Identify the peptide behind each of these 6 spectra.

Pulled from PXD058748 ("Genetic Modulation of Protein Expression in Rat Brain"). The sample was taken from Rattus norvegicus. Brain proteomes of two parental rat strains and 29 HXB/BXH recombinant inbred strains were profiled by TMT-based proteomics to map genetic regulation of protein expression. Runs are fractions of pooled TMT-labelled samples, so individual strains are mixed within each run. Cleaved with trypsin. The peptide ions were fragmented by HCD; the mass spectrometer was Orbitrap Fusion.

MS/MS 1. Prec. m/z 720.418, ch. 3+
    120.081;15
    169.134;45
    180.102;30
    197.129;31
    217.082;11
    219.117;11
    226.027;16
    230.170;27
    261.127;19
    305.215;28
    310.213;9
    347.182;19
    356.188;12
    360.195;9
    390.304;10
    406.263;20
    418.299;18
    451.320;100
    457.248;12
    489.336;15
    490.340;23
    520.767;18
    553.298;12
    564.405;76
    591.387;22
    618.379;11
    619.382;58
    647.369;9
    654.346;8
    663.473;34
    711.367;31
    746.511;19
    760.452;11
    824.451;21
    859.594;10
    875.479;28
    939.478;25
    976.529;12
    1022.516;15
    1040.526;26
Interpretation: (tmtpro)-TM(ox)TGLDTPVLM(ox)VIK(tmtpro), very strong
Formula: C83[13C]14H169N17[15N]4O28S2
Share of listed intensity explained: 56%
Organism: Rattus norvegicus
Order taken from the database: P8-M11
Fragment assignments: intact tag 305.215; internal PVL 310.213; internal VLM(ox) 360.195; b1 406.263; y1 451.320; internal PVLM(ox) 457.248; b2 553.298; y2 564.405; b4-64 647.369; b3 654.346; y3 663.473; b4 711.367; y4-64 746.511; b5-64 760.452; b5 824.451; y5-64 859.594; b6-64 875.479; b6 939.478; b7-64 976.529; b7-18 1022.516; b7 1040.526

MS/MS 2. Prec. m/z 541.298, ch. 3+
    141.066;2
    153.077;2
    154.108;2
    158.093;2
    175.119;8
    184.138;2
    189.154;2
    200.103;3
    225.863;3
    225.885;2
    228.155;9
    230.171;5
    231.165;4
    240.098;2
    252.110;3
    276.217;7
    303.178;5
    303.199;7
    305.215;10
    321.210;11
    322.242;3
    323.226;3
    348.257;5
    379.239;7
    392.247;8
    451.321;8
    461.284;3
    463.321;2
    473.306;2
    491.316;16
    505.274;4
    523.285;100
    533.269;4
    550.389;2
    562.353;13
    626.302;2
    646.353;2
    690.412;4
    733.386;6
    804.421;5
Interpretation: (tmtpro)-SVAQQASLTEQR, strong
Formula: C61[13C]7H117N19[15N]2O24
Share of listed intensity explained: 30%
Organism: Rattus norvegicus
Order taken from the database: T9-E10
Fragment assignments: y1-17 158.093; y1 175.119; y2 303.178; intact tag 305.215; b1 392.247; a2 463.321; b2-18 473.306; b2 491.316; y4 533.269; b3 562.353; y5 646.353; b4 690.412; y6 733.386; y7 804.421

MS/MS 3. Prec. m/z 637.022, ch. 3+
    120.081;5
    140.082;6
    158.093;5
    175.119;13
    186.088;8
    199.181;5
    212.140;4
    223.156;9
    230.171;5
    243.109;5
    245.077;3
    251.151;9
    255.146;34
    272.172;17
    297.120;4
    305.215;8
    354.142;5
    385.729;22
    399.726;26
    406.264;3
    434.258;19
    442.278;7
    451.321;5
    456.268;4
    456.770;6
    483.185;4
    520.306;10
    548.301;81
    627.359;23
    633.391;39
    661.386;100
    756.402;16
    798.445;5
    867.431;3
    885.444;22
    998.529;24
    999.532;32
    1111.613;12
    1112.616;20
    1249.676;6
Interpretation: (tmtpro)-ENLHLLEEGQGLPR, very strong
Formula: C77[13C]7H138N22[15N]2O26
Share of listed intensity explained: 79%
Order taken from the database: G9-Q10, G11-L12
Fragment assignments: y1-17 158.093; y1 175.119; internal GQ 186.088; internal LH-28 223.156; internal GQG 243.109; internal LH 251.151; y2-17 255.146; y2 272.172; intact tag 305.215; b4^2+ 399.726; a1 406.264; b1 434.258; y4 442.278; b5^2+ 456.268; a2 520.306; b2 548.301; y6 627.359; a3 633.391; b3 661.386; y7 756.402; b4 798.445; y8-18 867.431; y8 885.444; y9 998.529; y10 1111.613

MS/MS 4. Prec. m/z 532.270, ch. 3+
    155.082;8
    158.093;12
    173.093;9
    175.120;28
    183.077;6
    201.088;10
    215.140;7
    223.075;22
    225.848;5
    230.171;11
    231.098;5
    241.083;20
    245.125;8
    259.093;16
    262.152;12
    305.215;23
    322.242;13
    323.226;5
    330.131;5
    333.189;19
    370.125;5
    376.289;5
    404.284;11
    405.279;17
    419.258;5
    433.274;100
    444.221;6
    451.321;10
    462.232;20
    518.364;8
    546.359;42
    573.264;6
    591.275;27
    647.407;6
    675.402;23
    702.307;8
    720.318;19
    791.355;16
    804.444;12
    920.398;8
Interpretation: (tmtpro)-QLEEAEEEASR, very strong
Formula: C59[13C]7H108N16[15N]2O27
Share of listed intensity explained: 82%
Organism: Rattus norvegicus
Order taken from the database: none
Fragment assignments: y1-17 158.093; internal EA-28 173.093; y1 175.120; internal EA-18 183.077; internal EA 201.088; internal EE-28 231.098; internal EE-18 241.083; y2-17 245.125; internal EE 259.093; y2 262.152; intact tag 305.215; internal EEA 330.131; y3 333.189; a1 405.279; b1 433.274; y4-18 444.221; y4 462.232; a2 518.364; b2 546.359; y5-18 573.264; y5 591.275; a3 647.407; b3 675.402; y6-18 702.307; y6 720.318; y7 791.355; b4 804.444; y8 920.398

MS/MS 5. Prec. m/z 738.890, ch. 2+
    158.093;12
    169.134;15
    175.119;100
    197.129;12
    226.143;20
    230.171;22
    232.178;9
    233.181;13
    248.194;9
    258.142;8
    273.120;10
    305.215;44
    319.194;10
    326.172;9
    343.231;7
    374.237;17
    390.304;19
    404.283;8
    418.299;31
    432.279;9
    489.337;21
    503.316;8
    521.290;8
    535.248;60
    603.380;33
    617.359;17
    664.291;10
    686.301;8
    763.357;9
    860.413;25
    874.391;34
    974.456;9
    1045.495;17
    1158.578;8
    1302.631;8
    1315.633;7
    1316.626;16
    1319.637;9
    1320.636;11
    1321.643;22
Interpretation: (tmtpro)-TPNPVEGSTDR, very strong
Formula: C55[13C]7H102N16[15N]2O23
Share of listed intensity explained: 43%
Organism: Rattus norvegicus
Order taken from the database: T1-P2, G7-D10
Fragment assignments: y1-17 158.093; y1 175.119; y2-17 273.120; intact tag 305.215; internal PVE 326.172; b2 503.316; y5 535.248; b3 617.359; y6 664.291; y7 763.357; y8 860.413; y9 974.456

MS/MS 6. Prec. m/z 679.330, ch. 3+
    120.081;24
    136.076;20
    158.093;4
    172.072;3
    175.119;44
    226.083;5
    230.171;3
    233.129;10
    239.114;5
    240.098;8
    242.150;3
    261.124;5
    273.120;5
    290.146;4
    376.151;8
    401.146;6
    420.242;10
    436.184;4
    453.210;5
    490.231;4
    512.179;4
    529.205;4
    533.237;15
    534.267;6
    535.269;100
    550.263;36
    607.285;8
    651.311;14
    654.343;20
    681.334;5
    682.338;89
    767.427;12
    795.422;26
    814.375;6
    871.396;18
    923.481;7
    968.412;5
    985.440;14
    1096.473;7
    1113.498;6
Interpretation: (tmtpro)-DDFLQQNGYTPYDR, very strong
Formula: C84[13C]7H131N21[15N]2O30
Share of listed intensity explained: 90%
Organism: Rattus norvegicus
Order taken from the database: none
Fragment assignments: immonium F 120.081; immonium Y 136.076; y1-17 158.093; internal NG 172.072; y1 175.119; internal PY-28 233.129; internal LQ 242.150; internal PY 261.124; y2-17 273.120; y2 290.146; internal PYD 376.151; b1 420.242; y3-17 436.184; y3 453.210; y4-17 533.237; b2 535.269; y4 550.263; y5 651.311; a3 654.343; b3 682.338; a4 767.427; b4 795.422; y6 814.375; y7 871.396; b5 923.481; y8-17 968.412; y8 985.440; y9-17 1096.473; y9 1113.498